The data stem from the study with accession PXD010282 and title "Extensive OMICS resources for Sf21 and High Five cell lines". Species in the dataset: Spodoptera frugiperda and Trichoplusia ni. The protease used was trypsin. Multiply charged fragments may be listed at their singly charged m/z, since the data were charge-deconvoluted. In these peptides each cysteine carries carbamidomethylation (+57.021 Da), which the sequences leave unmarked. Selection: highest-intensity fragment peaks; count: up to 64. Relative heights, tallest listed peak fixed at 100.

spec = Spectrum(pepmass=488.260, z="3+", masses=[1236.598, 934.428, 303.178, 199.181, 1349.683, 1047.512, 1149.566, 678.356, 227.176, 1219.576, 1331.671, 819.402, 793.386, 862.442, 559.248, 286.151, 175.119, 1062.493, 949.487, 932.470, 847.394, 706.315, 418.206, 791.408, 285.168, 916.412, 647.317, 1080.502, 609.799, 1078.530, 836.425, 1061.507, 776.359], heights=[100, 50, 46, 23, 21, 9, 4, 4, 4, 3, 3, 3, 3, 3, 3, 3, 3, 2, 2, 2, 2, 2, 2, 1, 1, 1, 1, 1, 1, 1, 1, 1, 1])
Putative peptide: LISAERDFIDQR [high]
Modifications: none
Theoretical neutral mass: 1461.7576 Da
Backbone bonds with an ion: 10 of 11
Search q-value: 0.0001
Order not fixed by the main ion series: F8-I9
Marked peaks:
y1: 175.119
y2: 303.178
y3: 418.206
y5: 678.356
y6: 793.386
y7: 949.487
y8: 1078.530
y9: 1149.566
y10: 1236.598
y11: 1349.683
b2: 227.176
y2-H2O: 285.168
y2-NH3: 286.151
y6-NH3: 776.359
y8-NH3: 1061.507
y10-NH3: 1219.576
y10-H2O++: 609.799
y11-H2O: 1331.671
a2: 199.181